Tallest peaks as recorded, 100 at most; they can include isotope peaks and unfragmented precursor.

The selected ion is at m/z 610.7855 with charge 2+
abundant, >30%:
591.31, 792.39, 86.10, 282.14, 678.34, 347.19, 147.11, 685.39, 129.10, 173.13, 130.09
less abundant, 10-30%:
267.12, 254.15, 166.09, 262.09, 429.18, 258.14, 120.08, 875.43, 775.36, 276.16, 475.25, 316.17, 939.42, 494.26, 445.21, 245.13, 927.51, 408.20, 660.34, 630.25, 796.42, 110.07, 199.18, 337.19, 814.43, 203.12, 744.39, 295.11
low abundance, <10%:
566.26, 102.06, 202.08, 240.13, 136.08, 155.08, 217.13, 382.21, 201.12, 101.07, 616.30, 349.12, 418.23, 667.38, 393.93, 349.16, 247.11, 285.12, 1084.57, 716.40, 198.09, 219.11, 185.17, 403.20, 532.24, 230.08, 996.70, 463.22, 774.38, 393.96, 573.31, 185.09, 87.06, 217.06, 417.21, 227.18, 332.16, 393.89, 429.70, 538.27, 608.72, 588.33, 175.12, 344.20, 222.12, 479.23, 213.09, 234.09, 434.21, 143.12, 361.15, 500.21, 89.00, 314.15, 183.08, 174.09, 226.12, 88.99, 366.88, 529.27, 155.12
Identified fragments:
591.31 y5
792.39 y7
282.14 b3
678.34 y6
347.19 y3
147.11 y1
129.10 y1-H2O
130.09 y1-NH3
254.15 a3
262.09 int(M[+15.9949]N)
429.18 b4
258.14 y2-H2O
120.08 immonium F
875.43 y8-CH4SO
775.36 y7-NH3
276.16 y2
316.17 int(PFA)
939.42 y8
494.26 y4
445.21 int(PFAE)
245.13 int(PF)
660.34 y6-H2O
630.25 b6
566.26 b6-CH4SO
102.06 immonium E
202.08 int(NS)
155.08 a2
217.13 int(PF-CO)
101.07 immonium Q
349.12 int(M[+15.9949]NS)
247.11 int(VM[+15.9949])
219.11 int(FA)
403.20 int(SPFA)
774.38 y7-H2O
573.31 y5-H2O
185.09 int(SP)
87.06 immonium N
332.16 int(SPF)
479.23 b5-CH4SO
234.09 int(M[+15.9949]N-CO)
361.15 int(VM[+15.9949]N)
314.15 int(SPF-H2O)
183.08 b2
174.09 int(NS-CO)
Possible peptides:
1. [-17.0265]-QAVM[+15.9949]NSPFAEK (confidence 99%)
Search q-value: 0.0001
Neutral mass: 1219.556 Da
Stretches of unproven order: Q1-A2
Probably co-isolated: M[+15.9949]FIEPLGPSSK (2+, m/z 611.31): b2 295.11, b3 408.20, y4 418.23, y5 475.25, y6 588.33, y7 685.39, y8 814.43, y9 927.51

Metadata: Species of origin: Schistosoma mansoni. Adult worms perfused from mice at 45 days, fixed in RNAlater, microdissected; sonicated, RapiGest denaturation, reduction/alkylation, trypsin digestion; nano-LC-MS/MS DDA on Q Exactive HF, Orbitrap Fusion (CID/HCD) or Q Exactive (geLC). Sample conditions: material: esophageal fragment; time: adult, 45 days after mouse infection. The peptides come from proteins digested with trypsin.